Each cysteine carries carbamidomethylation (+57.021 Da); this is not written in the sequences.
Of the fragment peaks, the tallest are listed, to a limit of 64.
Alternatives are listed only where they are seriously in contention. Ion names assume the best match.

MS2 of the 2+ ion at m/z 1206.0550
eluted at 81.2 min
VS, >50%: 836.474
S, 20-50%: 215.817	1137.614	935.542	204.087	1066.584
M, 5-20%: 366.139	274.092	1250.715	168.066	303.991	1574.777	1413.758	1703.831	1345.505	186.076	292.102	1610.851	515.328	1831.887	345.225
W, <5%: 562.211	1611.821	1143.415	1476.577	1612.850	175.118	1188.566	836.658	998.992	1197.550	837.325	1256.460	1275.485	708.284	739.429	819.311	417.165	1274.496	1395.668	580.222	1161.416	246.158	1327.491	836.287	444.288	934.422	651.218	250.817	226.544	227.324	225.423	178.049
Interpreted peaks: none
Likeliest peptide: no peptide assigned

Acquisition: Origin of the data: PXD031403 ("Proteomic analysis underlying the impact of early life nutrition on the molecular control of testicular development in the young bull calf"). The sample under study is from Bos taurus. Experimental condition: material: testes parenchyma. The protease used was trypsin. How were the spectra acquired? On Q Exactive, using HCD.